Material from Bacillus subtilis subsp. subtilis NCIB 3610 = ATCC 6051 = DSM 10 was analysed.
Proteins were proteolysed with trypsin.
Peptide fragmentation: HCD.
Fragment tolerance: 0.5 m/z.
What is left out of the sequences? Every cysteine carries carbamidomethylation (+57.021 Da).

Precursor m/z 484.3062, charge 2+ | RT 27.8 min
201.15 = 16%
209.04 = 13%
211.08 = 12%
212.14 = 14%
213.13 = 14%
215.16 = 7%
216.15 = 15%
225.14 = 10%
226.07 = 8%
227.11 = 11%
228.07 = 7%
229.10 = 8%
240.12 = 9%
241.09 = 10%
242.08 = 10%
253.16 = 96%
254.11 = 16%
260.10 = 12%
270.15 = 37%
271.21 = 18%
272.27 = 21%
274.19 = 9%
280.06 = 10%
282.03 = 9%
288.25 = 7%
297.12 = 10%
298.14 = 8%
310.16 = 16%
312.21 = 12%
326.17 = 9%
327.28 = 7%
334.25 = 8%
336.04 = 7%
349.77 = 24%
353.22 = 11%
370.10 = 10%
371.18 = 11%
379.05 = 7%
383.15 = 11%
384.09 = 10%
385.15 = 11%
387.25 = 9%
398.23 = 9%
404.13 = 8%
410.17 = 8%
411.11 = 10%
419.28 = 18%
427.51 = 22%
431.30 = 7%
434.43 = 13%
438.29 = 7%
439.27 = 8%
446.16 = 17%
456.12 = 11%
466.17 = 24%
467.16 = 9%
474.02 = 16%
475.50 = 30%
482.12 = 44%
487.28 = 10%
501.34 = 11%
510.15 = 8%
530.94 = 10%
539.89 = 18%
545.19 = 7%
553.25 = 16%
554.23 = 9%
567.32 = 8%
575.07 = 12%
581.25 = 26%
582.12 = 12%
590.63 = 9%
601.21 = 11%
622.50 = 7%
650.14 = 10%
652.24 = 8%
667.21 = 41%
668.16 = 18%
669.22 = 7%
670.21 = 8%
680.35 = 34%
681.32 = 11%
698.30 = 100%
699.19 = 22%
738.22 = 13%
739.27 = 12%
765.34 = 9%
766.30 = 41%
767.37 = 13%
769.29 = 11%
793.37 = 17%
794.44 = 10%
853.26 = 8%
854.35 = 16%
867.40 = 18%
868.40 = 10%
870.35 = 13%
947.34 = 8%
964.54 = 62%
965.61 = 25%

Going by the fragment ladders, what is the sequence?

The precursor at m/z 484.3062 with charge 2+ has a neutral mass of 966.598 Da.

Starting from water plus a proton (19.018), the y series reads from the C-terminus:
y2 288.25: +269.23 = a mass that would fit L/I + R
y3 387.25: +99.00 = V
y5 601.21: +213.96 = a mass that would fit D + V, or L/I + T
y6 698.30: +97.09 = P
y7 854.35: +156.05 = R
MH+ - last y ion: 113.26 = L/I

b series (read from the N-terminus; start 1.007, a proton):
b2 270.15: +269.14 = a mass that would fit L/I + R
b4 482.12: +211.97 = a mass that would fit D + P, or L/I + V
b5 581.25: +99.13 = V
b6 680.35: +99.10 = V
b7 793.37: +113.02 = L/I
Whole peptide (MH+, less water) minus the last b ion: 156.22 = R

From b 482.12, y 601.21 and the neutral mass: 114.72 = D

Matched to LRPDVVIR, 966.597 Da calc. Telling L from I takes more than these masses.

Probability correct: 0.99
Peaks accounted for: {"242.08": "a2+", "253.16": "b2-NH3+", "270.15": "b2+", "288.25": "y2+", "349.77": "y6++", "387.25": "y3+", "475.50": "precursor-H2O++", "482.12": "b4+", "581.25": "b5+", "582.12": "b5+ isotope", "601.21": "y5+", "680.35": "b6+", "698.30": "y6+", "699.19": "y6+ isotope", "793.37": "b7+", "794.44": "b7+ isotope", "854.35": "y7+"}